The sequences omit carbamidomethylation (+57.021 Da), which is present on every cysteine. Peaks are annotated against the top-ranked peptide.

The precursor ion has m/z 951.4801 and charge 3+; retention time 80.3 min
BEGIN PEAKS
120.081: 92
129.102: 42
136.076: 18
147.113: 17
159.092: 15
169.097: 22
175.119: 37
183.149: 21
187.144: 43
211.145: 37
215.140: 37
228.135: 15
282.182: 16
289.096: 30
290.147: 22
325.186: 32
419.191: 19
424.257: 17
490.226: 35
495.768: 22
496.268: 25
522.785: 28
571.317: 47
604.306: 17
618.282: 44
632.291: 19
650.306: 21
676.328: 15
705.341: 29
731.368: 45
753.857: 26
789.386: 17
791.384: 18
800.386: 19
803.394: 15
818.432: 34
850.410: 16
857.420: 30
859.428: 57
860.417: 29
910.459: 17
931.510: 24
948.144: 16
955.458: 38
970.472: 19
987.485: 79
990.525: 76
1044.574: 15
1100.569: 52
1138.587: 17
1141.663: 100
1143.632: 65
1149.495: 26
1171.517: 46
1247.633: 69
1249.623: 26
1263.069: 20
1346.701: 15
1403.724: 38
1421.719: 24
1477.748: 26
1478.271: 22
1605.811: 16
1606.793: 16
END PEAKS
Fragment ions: y1 = 175.12; y2 = 290.15; y3 = 419.19; y4 = 490.23; y5 = 618.28; y6 = 731.37; y7 = 859.43; y8 = 987.49; y9 = 1100.57; y10 = 1247.63; y11 = 1346.70; y12 = 1403.72; b2 = 289.10; b13^2 = 753.86; b14^2 = 803.39; b5-H2O = 632.29; imm(F) = 120.08
Likeliest peptide: CQFTLKPLSDCVGVFLQQLQAEDR
Assignment confidence: good
Intensity explained: 35%
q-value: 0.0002
Stretches of unproven order: C1-Q2, F3-V12
Probable co-eluting peptide: SSERPPPGFPGLETM(ox)LPLLLTAVSDGR/3 at m/z 951.83, with y6 = 604.31; y8 = 818.43; b9 = 955.46; y11 = 1141.66

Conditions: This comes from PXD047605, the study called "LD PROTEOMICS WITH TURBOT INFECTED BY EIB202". Sample species: Scophthalmus maximus. Experimental condition: material: liver lipid droplets; time: 48 hours post-injection; treatment: PBS injection (control). enzyme=trypsin. The fragmentation method was HCD, and the measurements were made on Q Exactive HF.